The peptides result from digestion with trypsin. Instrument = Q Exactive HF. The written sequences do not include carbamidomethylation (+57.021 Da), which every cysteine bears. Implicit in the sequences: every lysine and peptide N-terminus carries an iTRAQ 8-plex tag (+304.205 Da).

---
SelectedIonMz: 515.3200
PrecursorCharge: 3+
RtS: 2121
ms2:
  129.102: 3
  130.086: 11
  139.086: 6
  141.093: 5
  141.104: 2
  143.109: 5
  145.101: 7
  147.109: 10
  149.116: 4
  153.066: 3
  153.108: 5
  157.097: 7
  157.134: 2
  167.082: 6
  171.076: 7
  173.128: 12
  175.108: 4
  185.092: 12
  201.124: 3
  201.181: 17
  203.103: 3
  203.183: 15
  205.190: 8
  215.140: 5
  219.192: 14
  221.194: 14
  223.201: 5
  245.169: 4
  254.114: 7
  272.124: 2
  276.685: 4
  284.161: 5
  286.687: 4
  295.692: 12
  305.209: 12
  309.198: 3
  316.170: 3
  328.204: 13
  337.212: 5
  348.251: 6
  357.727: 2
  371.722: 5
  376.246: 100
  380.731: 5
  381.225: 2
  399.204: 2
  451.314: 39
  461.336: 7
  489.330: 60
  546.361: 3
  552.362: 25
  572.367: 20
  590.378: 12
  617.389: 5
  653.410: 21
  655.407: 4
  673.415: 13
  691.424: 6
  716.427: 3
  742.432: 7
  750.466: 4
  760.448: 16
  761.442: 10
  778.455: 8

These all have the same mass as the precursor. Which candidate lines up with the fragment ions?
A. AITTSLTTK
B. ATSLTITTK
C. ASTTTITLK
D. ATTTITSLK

Answer: A
Ion types: b and y; matched: 9 for A, 6 for B, 2 for C and 2 for D.

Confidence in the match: very high, 99%
Peak annotations:
- 451.314: y(1)
- 552.362: y(2)
- 276.685: y(2) 2+
- 653.410: y(3)
- 376.246: b(1)
- 489.330: b(2)
- 590.378: b(3)
- 691.424: b(4)
- 778.455: b(5)
- 572.367: b(3)-H2O
- 673.415: b(4)-H2O
- 760.448: b(5)-H2O
- 348.251: a(1)
- 461.336: a(2)
- 750.466: a(5)
- 175.108: int. TT-CO
- 185.092: int. TT-H2O
- 203.103: int. TT
- 305.209: cleaved tag